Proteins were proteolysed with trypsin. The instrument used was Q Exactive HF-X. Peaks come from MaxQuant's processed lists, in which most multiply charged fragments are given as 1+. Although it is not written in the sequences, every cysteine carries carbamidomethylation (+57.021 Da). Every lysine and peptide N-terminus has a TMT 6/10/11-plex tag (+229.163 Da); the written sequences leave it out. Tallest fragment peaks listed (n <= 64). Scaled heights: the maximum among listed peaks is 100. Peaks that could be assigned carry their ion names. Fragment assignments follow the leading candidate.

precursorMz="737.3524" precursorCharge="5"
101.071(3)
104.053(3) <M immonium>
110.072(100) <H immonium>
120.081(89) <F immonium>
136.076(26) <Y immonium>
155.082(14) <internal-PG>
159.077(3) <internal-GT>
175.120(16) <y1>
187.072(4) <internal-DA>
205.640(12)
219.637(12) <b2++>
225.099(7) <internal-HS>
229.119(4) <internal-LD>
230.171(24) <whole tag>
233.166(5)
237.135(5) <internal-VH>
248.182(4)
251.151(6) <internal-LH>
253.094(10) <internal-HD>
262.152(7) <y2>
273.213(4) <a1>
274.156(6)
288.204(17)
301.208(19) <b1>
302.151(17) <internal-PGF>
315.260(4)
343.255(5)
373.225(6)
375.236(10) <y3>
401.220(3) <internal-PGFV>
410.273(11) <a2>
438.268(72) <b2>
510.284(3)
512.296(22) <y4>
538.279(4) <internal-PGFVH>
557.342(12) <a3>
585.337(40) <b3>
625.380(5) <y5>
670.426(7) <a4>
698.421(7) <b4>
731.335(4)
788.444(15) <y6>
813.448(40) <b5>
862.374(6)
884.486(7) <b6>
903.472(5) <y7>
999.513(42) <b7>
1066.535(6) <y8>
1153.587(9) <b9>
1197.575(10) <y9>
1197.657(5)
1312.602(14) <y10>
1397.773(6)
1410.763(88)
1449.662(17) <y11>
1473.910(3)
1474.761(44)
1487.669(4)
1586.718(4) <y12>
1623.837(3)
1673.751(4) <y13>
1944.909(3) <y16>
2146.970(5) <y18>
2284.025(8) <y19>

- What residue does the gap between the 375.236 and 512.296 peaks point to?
  The separation is 137.060, consistent with histidine (H) at residue mass 137.059.

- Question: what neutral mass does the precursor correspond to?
  3681.726 Da = 5 × (m/z − 1.00728).

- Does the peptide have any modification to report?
  The answer is no.

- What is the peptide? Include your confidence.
  AHFLDADPGFVHSDGTISHHDMYDYLHLSR - very high, 99%

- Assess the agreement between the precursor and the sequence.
  From the calculated m/z, 737.3525, an error of -0.2 ppm follows.

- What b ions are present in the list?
  b1, b2, b3, b4, b5, b6, b7 and b9.